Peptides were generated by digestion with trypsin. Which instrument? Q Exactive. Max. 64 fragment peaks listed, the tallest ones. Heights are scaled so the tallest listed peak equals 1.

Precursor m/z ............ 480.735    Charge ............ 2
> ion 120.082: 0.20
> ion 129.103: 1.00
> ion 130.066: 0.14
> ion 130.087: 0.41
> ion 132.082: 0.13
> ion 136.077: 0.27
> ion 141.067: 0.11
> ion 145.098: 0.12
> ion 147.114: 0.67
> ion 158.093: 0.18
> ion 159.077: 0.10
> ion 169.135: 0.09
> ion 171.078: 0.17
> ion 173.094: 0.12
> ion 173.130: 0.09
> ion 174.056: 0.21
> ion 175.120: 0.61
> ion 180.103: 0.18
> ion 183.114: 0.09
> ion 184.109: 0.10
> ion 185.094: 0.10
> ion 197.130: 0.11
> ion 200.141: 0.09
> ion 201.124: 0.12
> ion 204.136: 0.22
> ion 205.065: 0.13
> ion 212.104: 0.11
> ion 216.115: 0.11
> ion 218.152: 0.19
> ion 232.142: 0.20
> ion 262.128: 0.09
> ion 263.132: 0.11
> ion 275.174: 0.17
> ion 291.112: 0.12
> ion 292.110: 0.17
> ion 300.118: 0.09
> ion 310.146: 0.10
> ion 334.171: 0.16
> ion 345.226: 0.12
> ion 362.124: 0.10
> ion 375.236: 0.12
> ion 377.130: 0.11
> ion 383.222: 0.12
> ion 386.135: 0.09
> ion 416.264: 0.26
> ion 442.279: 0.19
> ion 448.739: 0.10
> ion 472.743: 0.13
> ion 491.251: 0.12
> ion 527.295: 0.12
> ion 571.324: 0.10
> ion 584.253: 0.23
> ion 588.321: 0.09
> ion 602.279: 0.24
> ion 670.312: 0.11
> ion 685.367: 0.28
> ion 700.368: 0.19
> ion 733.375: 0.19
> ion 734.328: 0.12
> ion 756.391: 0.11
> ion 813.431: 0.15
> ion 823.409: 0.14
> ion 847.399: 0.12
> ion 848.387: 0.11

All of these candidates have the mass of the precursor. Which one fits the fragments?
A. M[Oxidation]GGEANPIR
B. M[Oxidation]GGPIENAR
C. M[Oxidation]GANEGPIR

C
Count the b and y ions that match: 4 for A, 4 for B and 6 for C.

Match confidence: 99%
Fragment ions: 175.120 (y1), 685.367 (y6), 442.279 (y4), 158.093 (y1-17), 813.431 (y8), 205.065 (b2), 212.104 (b3-64), 141.067 (b2-64), 448.739 (parent-64^2), 571.324 (y5)